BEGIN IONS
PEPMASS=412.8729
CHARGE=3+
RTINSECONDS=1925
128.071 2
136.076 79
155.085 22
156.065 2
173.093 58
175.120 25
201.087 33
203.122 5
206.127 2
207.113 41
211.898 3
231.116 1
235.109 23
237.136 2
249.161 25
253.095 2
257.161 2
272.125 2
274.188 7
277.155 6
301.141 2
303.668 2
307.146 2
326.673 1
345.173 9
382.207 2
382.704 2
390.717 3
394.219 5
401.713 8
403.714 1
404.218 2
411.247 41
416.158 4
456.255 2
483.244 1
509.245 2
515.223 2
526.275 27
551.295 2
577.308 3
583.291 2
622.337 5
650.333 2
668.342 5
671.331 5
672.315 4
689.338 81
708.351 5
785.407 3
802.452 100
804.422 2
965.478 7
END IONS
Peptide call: AEAYIYDHVR [secure, 99%]
PTMs: none | Molecular formula: C56H81N15O17 | Monoisotopic mass: 1235.5935 Da | Matched intensity: 73% | Backbone bonds with an ion: 9 of 9 | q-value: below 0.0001 | Organism: Brucella abortus | Measured neutral mass: 1235.597 Da | Order not fixed by the main ion series: none
Fragment annotation: 136.076: Imm-Y; 173.093: a2; 175.120: y1; 201.087: b2; 206.127: y3^2+; 207.113: int AY-28; 235.109: int AY; 237.136: int HV; 249.161: int YI-28; 253.095: int DH; 257.161: y2-17; 272.125: b3; 274.188: y2; 277.155: int YI; 345.173: y5^2+; 394.219: y3-17; 401.713: y6^2+; 411.247: y3; 416.158: int YDH; 483.244: y7^2+; 509.245: y4-17; 515.223: int YDHV; 526.275: y4; 583.291: y9^2+; 671.331: y5-18; 672.315: y5-17; 689.338: y5; 965.478: y7

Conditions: Species: Brucella abortus. Conditions of this sample: strain: 104-M; material: cells. The digestion used trypsin. Instrument | Q Exactive.